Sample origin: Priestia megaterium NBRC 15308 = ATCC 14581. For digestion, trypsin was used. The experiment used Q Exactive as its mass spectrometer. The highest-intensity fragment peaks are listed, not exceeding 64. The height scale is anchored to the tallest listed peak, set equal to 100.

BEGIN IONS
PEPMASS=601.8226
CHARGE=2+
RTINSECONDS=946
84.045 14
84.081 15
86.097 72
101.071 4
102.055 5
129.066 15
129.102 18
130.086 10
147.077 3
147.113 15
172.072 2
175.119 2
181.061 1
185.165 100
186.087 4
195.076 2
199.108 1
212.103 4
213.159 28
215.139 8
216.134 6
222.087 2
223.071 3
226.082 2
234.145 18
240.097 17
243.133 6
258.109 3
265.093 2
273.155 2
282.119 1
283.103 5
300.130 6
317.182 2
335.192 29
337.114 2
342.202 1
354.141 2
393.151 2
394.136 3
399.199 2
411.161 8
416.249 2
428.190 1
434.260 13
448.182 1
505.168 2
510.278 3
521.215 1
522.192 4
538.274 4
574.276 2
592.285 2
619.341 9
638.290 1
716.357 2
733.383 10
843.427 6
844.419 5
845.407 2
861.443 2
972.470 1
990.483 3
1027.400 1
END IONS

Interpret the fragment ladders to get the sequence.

The neutral mass calculated from the precursor m/z 601.8226 and charge 2+ is 1201.631 Da.

With water plus a proton (19.018) as the starting point, the y ladder from the C-terminus reads:
y1 147.113: +128.095 = K
y2 234.145: +87.032 = S
y3 335.192: +101.047 = T
y4 434.260: +99.068 = V
y6 619.341: +185.081 = a gap that fits A + N, or G + Q (order open)
y7 733.383: +114.042 = N
y8 861.443: +128.060 = Q
y9 990.483: +129.040 = E
Going from the last y ion to the whole peptide (MH+): 212.15 = a gap that fits L/I + V (order open)

b series, N-terminal residue first, counted from a proton (1.007):
b2 213.159: +212.152 = a gap that fits L/I + V (order open)
b3 342.202: +129.043 = E

Sequence with mass gaps: [gap 212.152]EQN[gap 185.081]VTSK.

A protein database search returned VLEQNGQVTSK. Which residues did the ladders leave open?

- VL: calculated 212.152, observed 212.152
- GQ: calculated 185.080, observed 185.081
Total: 1201.630 Da calculated, 1201.631 Da from the precursor.

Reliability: 99%
Annotation: 147.113 [y1] | 234.145 [y2] | 335.192 [y3] | 434.260 [y4] | 619.341 [y6] | 733.383 [y7] | 861.443 [y8] | 990.483 [y9] | 213.159 [b2] | 342.202 [b3] | 129.102 [y1-H2O] | 130.086 [y1-NH3] | 216.134 [y2-H2O] | 317.182 [y3-H2O] | 416.249 [y4-H2O] | 716.357 [y7-NH3] | 843.427 [y8-H2O] | 844.419 [y8-NH3] | 972.470 [y9-H2O] | 185.165 [a2] | 172.072 [internal-NG] | 186.087 [internal-GQ] | 215.139 [internal-LE-CO] | 240.097 [internal-EQ-H2O] | 243.133 [internal-LE] | 258.109 [internal-EQ] | 300.130 [internal-QNG] | 399.199 [internal-NGQV] | 428.190 [internal-QNGQ] | 84.045 [Imm-E-H2O] | 84.081 [Imm-K-NH3] | 86.097 [Imm-L/I] | 101.071 [Imm-Q] | 102.055 [Imm-E]